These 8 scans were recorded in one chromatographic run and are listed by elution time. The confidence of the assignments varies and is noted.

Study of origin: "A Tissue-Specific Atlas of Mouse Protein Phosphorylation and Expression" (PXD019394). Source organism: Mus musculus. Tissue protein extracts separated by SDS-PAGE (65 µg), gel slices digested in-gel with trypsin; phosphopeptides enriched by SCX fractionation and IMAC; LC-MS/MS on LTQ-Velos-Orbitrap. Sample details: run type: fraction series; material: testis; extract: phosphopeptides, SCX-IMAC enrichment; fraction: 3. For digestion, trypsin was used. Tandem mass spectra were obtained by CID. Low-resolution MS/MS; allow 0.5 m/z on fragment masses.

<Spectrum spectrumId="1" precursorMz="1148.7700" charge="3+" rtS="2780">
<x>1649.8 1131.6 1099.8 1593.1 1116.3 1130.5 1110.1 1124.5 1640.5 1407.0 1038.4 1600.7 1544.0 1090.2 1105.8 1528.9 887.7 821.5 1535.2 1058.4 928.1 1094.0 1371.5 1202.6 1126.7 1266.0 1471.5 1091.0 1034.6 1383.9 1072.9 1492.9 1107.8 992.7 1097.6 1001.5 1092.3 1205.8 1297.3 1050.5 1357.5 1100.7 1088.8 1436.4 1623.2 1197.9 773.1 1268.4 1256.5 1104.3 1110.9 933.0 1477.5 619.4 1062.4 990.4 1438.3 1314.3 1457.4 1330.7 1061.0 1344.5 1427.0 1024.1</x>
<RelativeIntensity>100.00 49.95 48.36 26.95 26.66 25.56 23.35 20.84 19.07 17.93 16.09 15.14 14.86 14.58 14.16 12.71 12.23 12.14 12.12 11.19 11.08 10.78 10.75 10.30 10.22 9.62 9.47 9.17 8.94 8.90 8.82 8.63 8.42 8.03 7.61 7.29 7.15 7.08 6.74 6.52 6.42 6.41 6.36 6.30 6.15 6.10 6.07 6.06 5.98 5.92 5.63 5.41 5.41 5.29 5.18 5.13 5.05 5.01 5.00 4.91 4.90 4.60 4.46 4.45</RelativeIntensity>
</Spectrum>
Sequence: DDGDEEGLLTHS[Phospho]EEELEHS[Phospho]QDTDAEDGALQ - very low, 35% or DDGDEEGLLT[Phospho]HSEEELEHS[Phospho]QDTDAEDGALQ - very low, 30% or DDGDEEGLLT[Phospho]HS[Phospho]EEELEHSQDTDAEDGALQ - very low, 10% or DDGDEEGLLTHS[Phospho]EEELEHSQDT[Phospho]DAEDGALQ - very low, 5%
Annotation under the best match: 1034.6 = y10 | 1058.4 = b18²⁺ | 1116.3 = precursor-H3PO4³⁺ | 1131.6 = y19²⁺ | 1205.8 = b20²⁺ | 1314.3 = b22²⁺ | 1371.5 = b23²⁺ | 1407.0 = b24²⁺ | 1471.5 = b25²⁺ | 1528.9 = b26²⁺ | 1544.0 = b28-H3PO4²⁺ | 1593.1 = b28²⁺ | 1600.7 = b29-H3PO4²⁺ | 1649.8 = b29²⁺

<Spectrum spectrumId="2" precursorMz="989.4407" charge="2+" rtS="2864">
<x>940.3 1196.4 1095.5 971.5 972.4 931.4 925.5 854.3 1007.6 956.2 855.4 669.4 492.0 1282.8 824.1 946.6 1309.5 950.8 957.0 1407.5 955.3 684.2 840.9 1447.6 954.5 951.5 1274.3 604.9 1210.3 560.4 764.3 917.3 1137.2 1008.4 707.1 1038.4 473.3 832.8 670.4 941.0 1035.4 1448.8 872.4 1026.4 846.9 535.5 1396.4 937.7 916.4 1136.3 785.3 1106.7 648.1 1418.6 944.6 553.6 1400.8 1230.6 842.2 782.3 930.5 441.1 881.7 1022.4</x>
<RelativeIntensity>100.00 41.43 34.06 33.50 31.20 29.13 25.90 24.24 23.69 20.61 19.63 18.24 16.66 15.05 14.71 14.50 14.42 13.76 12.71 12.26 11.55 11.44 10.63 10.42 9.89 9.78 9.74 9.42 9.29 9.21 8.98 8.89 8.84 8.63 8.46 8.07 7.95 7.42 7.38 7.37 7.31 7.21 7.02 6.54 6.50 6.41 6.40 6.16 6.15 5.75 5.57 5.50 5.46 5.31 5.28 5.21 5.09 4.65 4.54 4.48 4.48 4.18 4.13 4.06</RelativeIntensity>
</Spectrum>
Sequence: SQS[Phospho]QASLTGLAFM[Oxidation]SPSNR - medium, 80% or SQSQAS[Phospho]LTGLAFM[Oxidation]SPSNR - very low, 10% or S[Phospho]QSQASLTGLAFM[Oxidation]SPSNR - very low, 5%
Annotation under the best match: 473.3 = y4 | 560.4 = y5 | 684.2 = b7-H3PO4 | 707.1 = y6 | 764.3 = b7-H2O | 782.3 = b7 | 785.3 = b8-H3PO4 | 832.8 = y16-H3PO4²⁺ | 842.2 = b9-H3PO4 | 854.3 = y7 | 925.5 = y8 | 955.3 = b10-H3PO4 | 1026.4 = b11-H3PO4 | 1035.4 = b10-H2O | 1038.4 = y9 | 1095.5 = y10 | 1196.4 = y11 | 1309.5 = y12 | 1396.4 = y13 | 1407.5 = b14-H3PO4 | 1418.6 = b13

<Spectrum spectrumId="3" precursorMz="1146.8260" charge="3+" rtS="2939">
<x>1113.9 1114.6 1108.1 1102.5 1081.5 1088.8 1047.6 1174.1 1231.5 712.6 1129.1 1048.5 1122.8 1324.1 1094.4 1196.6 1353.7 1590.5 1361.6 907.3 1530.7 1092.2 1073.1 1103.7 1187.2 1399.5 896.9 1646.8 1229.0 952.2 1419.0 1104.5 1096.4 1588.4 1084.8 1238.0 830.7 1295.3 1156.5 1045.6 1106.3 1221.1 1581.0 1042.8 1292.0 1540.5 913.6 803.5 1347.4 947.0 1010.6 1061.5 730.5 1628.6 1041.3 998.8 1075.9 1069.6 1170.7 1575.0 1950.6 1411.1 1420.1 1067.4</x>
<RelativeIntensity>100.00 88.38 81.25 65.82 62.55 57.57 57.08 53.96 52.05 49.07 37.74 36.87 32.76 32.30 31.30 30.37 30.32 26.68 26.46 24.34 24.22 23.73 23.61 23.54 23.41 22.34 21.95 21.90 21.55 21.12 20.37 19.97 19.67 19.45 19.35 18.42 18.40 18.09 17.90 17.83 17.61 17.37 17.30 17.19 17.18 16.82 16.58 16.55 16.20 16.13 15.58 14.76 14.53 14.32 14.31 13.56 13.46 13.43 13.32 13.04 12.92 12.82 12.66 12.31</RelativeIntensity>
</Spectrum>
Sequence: SAGS[Phospho]PS[Phospho]SDQDEKQLGQDESTAITSEQNDILK - very low, 25% or SAGS[Phospho]PSS[Phospho]DQDEKQLGQDESTAITSEQNDILK - very low, 25% or S[Phospho]AGS[Phospho]PSSDQDEKQLGQDESTAITSEQNDILK - very low, 20% or S[Phospho]AGSPS[Phospho]SDQDEKQLGQDESTAITSEQNDILK - very low, 5%
Annotation under the best match: 730.5 = y6 | 896.9 = b17-H3PO4²⁺ or y16²⁺ | 1010.6 = b18²⁺ | 1045.6 = y19²⁺ | 1047.6 = y9 | 1048.5 = y9 iso1 | 1092.2 = b10 | 1094.4 = y29³⁺ | 1113.9 = precursor-H3PO4³⁺ | 1174.1 = y21²⁺ | 1196.6 = b22²⁺ | 1221.1 = b11 | 1231.5 = y11 or y22²⁺ | 1238.0 = b23-H2O²⁺ | 1419.0 = b26²⁺ | 1530.7 = y14-H2O | 1581.0 = b29-H2O²⁺ | 1590.5 = b14 | 1646.8 = b30²⁺ or y15-NH3

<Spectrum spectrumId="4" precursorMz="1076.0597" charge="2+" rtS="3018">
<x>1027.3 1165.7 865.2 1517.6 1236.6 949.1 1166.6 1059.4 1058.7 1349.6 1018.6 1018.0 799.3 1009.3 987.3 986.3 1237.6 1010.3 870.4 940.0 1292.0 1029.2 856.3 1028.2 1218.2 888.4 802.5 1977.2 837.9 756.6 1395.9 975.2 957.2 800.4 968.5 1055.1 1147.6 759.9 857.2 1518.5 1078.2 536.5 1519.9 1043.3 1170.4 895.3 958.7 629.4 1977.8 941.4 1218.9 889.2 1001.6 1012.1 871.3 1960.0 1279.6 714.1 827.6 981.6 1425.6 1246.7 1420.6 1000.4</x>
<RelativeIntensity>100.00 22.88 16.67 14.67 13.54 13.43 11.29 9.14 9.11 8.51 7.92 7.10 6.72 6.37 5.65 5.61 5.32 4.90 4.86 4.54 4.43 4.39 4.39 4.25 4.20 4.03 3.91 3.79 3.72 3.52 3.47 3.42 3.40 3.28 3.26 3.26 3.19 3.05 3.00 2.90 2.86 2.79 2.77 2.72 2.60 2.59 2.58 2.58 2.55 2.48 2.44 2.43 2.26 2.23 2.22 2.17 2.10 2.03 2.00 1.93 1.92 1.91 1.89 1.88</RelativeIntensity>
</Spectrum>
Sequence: SS[Phospho]PAPNPALASPGPAQLQLVR - medium, 70% or S[Phospho]SPAPNPALASPGPAQLQLVR - very low, 30%
Annotation under the best match: 714.1 = b7-NH3 | 756.6 = y6 | 827.6 = y7 | 865.2 = y17²⁺ | 888.4 = b10-H3PO4 | 949.1 = y19²⁺ | 968.5 = b10-H2O | 975.2 = b11-H3PO4 | 981.6 = y9 | 986.3 = b10 | 1027.3 = precursor-H3PO4²⁺ | 1147.6 = y11-H2O | 1165.7 = y11 | 1166.6 = y11 iso1 | 1170.4 = b12 | 1236.6 = y12 | 1237.6 = y12 iso1 | 1349.6 = y13 | 1420.6 = y14 | 1425.6 = b16-H3PO4 | 1517.6 = y15 | 1518.5 = y15 iso1 | 1960.0 = b20-NH3

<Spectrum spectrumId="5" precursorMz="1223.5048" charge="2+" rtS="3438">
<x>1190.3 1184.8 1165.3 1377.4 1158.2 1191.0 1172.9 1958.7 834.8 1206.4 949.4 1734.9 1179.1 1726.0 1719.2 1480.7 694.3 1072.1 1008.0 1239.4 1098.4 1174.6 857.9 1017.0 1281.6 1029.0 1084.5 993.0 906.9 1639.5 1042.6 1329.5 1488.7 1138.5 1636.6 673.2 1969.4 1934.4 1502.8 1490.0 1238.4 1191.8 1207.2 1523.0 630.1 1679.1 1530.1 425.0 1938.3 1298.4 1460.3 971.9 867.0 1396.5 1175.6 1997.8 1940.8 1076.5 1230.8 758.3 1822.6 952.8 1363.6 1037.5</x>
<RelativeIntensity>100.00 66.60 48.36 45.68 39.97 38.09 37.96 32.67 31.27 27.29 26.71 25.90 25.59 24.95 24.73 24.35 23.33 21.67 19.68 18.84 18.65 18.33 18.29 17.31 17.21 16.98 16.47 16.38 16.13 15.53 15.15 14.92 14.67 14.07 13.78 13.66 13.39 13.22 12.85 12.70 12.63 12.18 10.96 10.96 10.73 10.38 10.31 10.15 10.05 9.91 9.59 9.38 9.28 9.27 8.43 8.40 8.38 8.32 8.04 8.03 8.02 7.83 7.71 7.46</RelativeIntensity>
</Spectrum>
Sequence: C[Carbamidomethyl]VIDPEDSS[Phospho]VVDNELWSDMR - low, 55% or C[Carbamidomethyl]VIDPEDS[Phospho]SVVDNELWSDMR - low, 40%
Annotation under the best match: 694.3 = y5 | 867.0 = y14²⁺ | 1037.5 = y17²⁺ | 1084.5 = b10-H3PO4 | 1165.3 = y9 | 1174.6 = precursor-H3PO4²⁺ | 1281.6 = b11 | 1298.4 = b12-H3PO4 | 1363.6 = y11 | 1396.5 = b12 | 1639.5 = b14 | 1958.7 = y16 | 1997.8 = a17

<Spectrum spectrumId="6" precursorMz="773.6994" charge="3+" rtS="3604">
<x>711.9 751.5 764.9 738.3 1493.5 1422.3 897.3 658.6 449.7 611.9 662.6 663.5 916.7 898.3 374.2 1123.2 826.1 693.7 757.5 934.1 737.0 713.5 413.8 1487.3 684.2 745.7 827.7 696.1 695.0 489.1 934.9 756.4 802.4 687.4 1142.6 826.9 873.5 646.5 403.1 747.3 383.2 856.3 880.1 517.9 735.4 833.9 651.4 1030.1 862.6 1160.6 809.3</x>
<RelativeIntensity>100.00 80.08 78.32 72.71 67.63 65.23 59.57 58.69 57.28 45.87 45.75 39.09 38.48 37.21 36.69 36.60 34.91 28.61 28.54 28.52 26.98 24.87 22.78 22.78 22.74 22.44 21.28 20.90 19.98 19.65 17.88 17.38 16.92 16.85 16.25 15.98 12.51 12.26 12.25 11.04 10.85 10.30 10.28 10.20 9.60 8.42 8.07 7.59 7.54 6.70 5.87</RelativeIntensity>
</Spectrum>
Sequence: TWTFC[Carbamidomethyl]GT[Phospho]PEYVAPEIILNK - low, 55% or TWT[Phospho]FC[Carbamidomethyl]GTPEYVAPEIILNK - very low, 15% or T[Phospho]WTFC[Carbamidomethyl]GTPEYVAPEIILNK - very low, 15%
Annotation under the best match: 374.2 = y3 | 413.8 = y7²⁺ | 662.6 = b10²⁺ or b11-H3PO4²⁺ | 684.2 = y12-H2O²⁺ | 693.7 = y12²⁺ | 696.1 = b5 | 711.9 = b11²⁺ | 738.3 = b12-H2O²⁺ | 747.3 = b12²⁺ | 809.3 = y7-NH3 | 826.1 = y7 | 897.3 = y8 | 898.3 = y8 iso1 | 916.7 = b15²⁺ | 934.1 = b7 | 934.9 = b7 iso1 | 1030.1 = b17²⁺ | 1422.3 = b11 | 1493.5 = b12

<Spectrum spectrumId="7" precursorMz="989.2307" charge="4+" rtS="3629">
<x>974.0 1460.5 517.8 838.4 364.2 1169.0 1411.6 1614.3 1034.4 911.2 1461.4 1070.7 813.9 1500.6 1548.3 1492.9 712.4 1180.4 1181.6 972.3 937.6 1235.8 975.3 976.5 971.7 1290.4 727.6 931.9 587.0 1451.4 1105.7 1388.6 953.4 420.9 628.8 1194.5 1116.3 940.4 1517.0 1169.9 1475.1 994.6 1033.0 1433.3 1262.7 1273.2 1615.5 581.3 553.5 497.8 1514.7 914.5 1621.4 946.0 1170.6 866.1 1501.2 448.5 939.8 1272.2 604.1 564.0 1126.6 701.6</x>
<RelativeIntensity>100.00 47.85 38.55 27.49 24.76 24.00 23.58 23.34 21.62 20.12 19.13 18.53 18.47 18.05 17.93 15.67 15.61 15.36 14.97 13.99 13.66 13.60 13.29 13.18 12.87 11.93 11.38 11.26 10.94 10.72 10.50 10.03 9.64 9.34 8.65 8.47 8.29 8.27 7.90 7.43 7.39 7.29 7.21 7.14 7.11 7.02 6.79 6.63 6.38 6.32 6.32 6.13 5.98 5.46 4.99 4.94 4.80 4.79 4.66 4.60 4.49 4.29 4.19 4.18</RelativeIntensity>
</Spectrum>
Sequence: FTSSQTQS[Phospho]PTPPKPPS[Phospho]PSFELGLSNFPPLPGAAGNLK - very low, 15% or FTSSQTQS[Phospho]PT[Phospho]PPKPPSPSFELGLSNFPPLPGAAGNLK - very low, 10% or FTSS[Phospho]QTQS[Phospho]PTPPKPPSPSFELGLSNFPPLPGAAGNLK - very low, 5% or FTS[Phospho]SQTQS[Phospho]PTPPKPPSPSFELGLSNFPPLPGAAGNLK - very low, 5%
Annotation under the best match: 364.2 = y8²⁺ | 420.9 = y9²⁺ | 517.8 = y11²⁺ | 727.6 = y8 | 866.1 = b16-H3PO4²⁺ | 914.5 = b17-H3PO4²⁺ | 937.6 = y10 | 971.7 = y19²⁺ | 1034.4 = y11 | 1411.6 = b26-H3PO4²⁺ | 1460.5 = b26²⁺ or b27-H3PO4²⁺ | 1500.6 = b27-NH3²⁺ or b27-H2O²⁺ | 1614.3 = b29²⁺ or b30-H3PO4²⁺

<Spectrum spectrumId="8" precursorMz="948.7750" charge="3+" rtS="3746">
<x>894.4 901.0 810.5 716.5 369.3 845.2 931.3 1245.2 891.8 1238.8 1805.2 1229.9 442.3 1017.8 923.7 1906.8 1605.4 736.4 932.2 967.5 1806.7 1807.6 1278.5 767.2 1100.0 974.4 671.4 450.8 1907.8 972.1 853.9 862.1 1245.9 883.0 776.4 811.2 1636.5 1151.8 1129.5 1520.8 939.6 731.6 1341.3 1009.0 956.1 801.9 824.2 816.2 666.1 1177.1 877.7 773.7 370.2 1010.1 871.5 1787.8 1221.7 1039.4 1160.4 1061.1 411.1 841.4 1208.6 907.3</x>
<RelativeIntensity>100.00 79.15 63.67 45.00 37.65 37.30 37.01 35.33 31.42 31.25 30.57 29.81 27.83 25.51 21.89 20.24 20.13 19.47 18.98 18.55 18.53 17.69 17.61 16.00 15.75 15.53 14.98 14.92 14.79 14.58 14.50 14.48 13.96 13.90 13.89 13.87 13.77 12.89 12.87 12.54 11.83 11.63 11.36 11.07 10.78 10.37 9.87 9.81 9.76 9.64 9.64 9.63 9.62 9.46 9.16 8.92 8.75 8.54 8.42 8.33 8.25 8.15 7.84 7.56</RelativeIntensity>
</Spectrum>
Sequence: EIIPDS[Phospho]PMDVDEALTVTQPESQPPR - fairly high, 85% or EIIPDSPMDVDEALT[Phospho]VTQPESQPPR - very low, 5%
Modifications: phosphorylation on S6
Chemical formula: C118H191N30O47PS
Precursor error: +3.4 ppm
Backbone bonds with an ion: 6 of 24
Annotation under the best match: 369.3 = y3 | 370.2 = y3 iso1 | 810.5 = y7 | 845.2 = b15-H2O²⁺ | 853.9 = b15²⁺ | 894.4 = b16-H2O²⁺ | 1009.0 = b18-H2O²⁺ | 1017.8 = b19-H3PO4²⁺ or b18²⁺ | 1039.4 = y9 | 1221.7 = y11-H2O | 1238.8 = b22²⁺ | 1245.2 = y22²⁺ | 1787.8 = b16-H2O | 1906.8 = b17 | 1907.8 = b17 iso1